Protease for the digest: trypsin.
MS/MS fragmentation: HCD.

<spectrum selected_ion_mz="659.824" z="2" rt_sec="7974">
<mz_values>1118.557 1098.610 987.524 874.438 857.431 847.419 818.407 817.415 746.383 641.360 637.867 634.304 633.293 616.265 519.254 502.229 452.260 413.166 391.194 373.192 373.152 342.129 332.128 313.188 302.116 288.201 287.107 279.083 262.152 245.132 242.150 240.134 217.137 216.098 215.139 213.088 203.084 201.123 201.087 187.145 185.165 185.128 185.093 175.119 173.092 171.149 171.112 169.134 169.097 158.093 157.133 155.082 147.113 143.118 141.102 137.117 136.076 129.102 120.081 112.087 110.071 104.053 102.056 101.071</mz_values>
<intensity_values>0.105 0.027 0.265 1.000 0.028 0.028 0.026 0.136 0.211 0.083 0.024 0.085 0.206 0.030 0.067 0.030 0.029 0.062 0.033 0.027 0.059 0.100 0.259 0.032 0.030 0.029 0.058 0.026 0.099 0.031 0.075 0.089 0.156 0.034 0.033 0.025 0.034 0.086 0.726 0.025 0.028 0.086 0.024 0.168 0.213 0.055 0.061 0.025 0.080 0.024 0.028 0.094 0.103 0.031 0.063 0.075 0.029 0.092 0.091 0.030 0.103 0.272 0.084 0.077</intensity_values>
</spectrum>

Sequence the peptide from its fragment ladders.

The neutral mass is 1317.633 Da for the 2+ precursor at m/z 659.824.

y series, C-terminal end first, starting from the mass of water plus a proton (19.018):
y1 175.119: +156.101 = R
y2 262.152: +87.033 = S
y3 391.194: +129.042 = E
y4 519.254: +128.060 = Q
y5 633.293: +114.039 = N
y6 746.383: +113.090 = L/I
y7 817.415: +71.032 = A
y8 874.438: +57.023 = G
y9 987.524: +113.086 = L/I
y10 1118.557: +131.033 = M
From: last y ion; to: whole peptide (MH+); difference: 200.08 = maybe A + E; order not shown

For the b series, read from the N-terminus and start from a proton (1.007):
b2 201.087: +200.080 = maybe A + E; order not shown
b3 332.128: +131.041 = M
b5 502.229: +170.101 = maybe A + V, or G + L/I; order not shown

Partial sequence: <gap 200.080>MLGALNQESR. I and L are not distinguished.

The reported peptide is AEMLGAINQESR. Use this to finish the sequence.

AE accounts for the 200.080 gap (calc. 200.080).
Peptide mass: 1317.635 Da (calculated).

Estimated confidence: 99%
Peak assignments: 175.119 (y1), 262.152 (y2), 391.194 (y3), 519.254 (y4), 633.293 (y5), 746.383 (y6), 817.415 (y7), 874.438 (y8), 987.524 (y9), 1118.557 (y10), 201.087 (b2), 332.128 (b3), 502.229 (b5), 158.093 (y1-NH3), 616.265 (y5-NH3), 173.092 (a2), 143.118 (internal-LG-CO), 157.133 (internal-AI-CO), 171.112 (internal-LG), 185.128 (internal-AI), 217.137 (internal-ML-CO), 242.150 (internal-LGA), 245.132 (internal-ML), 373.192 (internal-MLGA), 101.071 (immonium Q), 102.056 (immonium E), 104.053 (immonium M), 112.087 (immonium R-NH3)